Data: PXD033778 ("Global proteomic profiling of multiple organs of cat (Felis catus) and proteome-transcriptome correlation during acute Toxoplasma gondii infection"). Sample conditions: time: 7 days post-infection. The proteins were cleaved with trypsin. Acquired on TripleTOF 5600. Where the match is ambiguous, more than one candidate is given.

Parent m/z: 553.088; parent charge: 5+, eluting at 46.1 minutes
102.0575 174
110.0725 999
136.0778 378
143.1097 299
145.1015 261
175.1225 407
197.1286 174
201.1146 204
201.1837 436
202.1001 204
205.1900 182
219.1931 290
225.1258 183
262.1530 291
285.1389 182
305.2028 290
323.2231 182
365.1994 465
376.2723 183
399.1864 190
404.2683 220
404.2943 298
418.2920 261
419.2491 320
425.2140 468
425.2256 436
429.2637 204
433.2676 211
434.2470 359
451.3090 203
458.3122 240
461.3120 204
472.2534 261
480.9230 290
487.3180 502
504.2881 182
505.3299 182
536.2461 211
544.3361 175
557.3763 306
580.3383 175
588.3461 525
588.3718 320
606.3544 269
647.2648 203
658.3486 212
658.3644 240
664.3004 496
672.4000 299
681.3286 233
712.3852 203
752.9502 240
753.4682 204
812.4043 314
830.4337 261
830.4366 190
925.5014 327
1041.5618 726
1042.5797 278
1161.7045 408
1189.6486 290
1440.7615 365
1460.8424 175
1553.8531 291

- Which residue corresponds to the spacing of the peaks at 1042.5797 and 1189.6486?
  Gap: 147.0689 | Match: phenylalanine (F) | Residue mass: 147.0684

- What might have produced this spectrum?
  (itraq8)-ESHATLVFHNLLGEIDQQYSR, probability 0.99

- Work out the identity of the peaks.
  110.0725 immonium H, 136.0778 immonium Y, 262.1530 y2, 365.1994 b4++, 425.2140 y3, 434.2470 b1, 472.2534 b6++, 480.9230 b10+++, 536.2461 y4-NH3, 658.3486 b3, 664.3004 y5-NH3, 681.3286 y5, 812.4043 b5-H2O, 830.4337 b5, 925.5014 b6-H2O, 1042.5797 b7, 1189.6486 b8, 1440.7615 b10, 1553.8531 b11

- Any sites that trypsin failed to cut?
  None present.

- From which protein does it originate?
  Signal transducer and activator of transcription (STAT3, A0ABI7ZCK2), residues 50 to 70.

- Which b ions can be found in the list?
  b1, b3, b4, b5, b6, b7, b8, b10 and b11.